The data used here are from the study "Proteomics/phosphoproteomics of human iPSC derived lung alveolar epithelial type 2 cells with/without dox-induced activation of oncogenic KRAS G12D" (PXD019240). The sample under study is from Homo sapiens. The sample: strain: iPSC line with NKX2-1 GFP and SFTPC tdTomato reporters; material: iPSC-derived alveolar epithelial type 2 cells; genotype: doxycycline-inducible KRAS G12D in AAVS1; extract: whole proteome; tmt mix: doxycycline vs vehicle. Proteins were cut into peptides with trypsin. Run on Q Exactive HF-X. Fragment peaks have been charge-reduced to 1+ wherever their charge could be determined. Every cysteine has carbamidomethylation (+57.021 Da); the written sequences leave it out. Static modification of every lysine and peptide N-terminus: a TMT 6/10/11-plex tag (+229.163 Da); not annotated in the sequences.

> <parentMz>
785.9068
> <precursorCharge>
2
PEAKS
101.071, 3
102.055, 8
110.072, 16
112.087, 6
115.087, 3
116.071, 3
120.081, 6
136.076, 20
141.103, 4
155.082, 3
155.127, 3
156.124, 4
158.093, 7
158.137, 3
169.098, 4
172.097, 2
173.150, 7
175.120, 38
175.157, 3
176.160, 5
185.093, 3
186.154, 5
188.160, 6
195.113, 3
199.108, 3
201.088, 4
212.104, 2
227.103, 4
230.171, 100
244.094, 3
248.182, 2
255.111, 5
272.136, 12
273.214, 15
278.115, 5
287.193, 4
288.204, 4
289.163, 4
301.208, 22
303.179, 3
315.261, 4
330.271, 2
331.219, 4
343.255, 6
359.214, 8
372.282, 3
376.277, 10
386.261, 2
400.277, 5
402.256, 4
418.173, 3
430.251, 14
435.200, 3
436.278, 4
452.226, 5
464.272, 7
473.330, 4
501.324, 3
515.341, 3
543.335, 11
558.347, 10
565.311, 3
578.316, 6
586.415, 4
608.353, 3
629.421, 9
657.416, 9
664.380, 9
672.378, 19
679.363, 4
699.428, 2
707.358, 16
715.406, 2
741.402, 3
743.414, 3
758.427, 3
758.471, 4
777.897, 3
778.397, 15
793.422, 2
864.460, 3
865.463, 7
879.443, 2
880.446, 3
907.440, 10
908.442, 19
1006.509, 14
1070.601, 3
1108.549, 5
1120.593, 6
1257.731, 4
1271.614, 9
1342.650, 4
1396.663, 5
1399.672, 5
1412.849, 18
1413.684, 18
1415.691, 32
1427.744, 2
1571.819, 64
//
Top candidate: AYNEAEVLYNR
Match probability: 0.99
Modifications: only the fixed ones; Chemical formula: C67[13C]4H108N17[15N]O22; Share of listed intensity explained: 41%; Bonds covered: 10 of 10; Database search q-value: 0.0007; Protein: Structural maintenance of chromosomes protein 6 (SMC6, Q96SB8); Taxon: Homo sapiens; Order not fixed by the main ion series: none
Peak identities: [(230.171, "cleaved tag"), (175.120, "y_1"), (301.208, "b_1"), (136.076, "Y immonium"), (707.358, "b_4"), (778.397, "b_5"), (273.214, "a_1"), (1006.509, "b_7"), (272.136, "y_2-NH3"), (907.440, "b_6"), (664.380, "y_5"), (102.055, "E immonium"), (158.093, "y_1-NH3"), (464.272, "b_2"), (112.087, "R-NH3 immonium"), (578.316, "b_3"), (452.226, "y_3"), (289.163, "y_2"), (436.278, "a_2"), (679.363, "a_4"), (435.200, "y_3-NH3"), (565.311, "y_4"), (864.460, "y_7"), (793.422, "y_6"), (879.443, "a_6")]